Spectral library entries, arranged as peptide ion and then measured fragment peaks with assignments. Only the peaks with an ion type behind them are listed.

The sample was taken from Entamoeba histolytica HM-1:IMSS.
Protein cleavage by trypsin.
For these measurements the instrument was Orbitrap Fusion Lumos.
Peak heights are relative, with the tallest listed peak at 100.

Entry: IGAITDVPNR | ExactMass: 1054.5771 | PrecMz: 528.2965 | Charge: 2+
Product m/z | I | annotation
171.113 | 51 | b2
242.150 | 62 | b3
369.190 | 11 | y3-NH3
386.215 | 31 | y3
485.283 | 70 | y4
701.356 | 100 | y6
814.441 | 28 | y7
885.481 | 15 | y8
942.499 | 61 | y9
Posterior probability: 99%

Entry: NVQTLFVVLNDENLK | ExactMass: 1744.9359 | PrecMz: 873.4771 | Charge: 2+
Product m/z | I | annotation
186.123 | 73 | a2
212.103 | 45 | internal-QT-H2O
214.119 | 31 | b2
228.135 | 20 | internal-VQ
230.114 | 17 | internal-QT
327.203 | 18 | internal-VLN
342.177 | 33 | b3
425.215 | 22 | b4-H2O
443.228 | 32 | b4
503.284 | 19 | y4
538.299 | 25 | b5-H2O
618.309 | 26 | y5
732.352 | 34 | y6
845.437 | 53 | y7
944.501 | 82 | y8
1043.570 | 69 | y9
1190.643 | 100 | y10
1303.725 | 56 | y11
1404.770 | 51 | y12
Posterior probability: 99%